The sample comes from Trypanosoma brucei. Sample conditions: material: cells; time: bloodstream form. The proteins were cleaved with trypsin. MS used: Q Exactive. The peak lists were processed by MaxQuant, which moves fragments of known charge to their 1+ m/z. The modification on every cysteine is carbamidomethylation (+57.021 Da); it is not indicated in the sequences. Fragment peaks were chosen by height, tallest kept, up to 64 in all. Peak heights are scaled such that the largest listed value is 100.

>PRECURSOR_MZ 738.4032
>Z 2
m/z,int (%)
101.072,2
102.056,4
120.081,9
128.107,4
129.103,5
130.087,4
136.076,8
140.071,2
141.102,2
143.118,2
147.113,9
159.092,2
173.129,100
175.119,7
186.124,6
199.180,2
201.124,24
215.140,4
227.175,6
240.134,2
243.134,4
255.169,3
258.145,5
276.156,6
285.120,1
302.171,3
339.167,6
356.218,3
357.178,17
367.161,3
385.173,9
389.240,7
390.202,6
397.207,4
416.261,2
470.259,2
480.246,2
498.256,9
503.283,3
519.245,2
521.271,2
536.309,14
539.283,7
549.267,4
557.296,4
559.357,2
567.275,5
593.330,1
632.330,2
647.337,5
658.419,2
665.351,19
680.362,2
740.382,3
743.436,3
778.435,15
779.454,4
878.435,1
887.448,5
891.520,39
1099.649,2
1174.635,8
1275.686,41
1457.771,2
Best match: SLTN(-17.03)SVLIEFLEK
Estimated confidence: more likely than not
Next best: nothing close
Marked peaks: 147.113: y(1), 276.156: y(2), 389.240: y(3), 536.309: y(4), 665.351: y(5), 778.435: y(6), 891.520: y(7), 1174.635: y(10), 1275.686: y(11), 201.124: b(2), 302.171: b(3), 129.103: y(1)-H2O, 130.087: y(1)-NH3, 258.145: y(2)-H2O, 647.337: y(5)-H2O, 567.275: b(6)-H2O, 680.362: b(7)-H2O, 173.129: a(2), 199.180: internal-LI-CO, 215.140: internal-LT, 227.175: internal-LI, 243.134: internal-IE, 356.218: internal-LIE, 385.173: internal-TN(-17.03)SV, 390.202: internal-IEF, 397.207: internal-N(-17.03)SVL, 519.245: internal-EFLE, 102.056: Imm-E, 120.081: Imm-F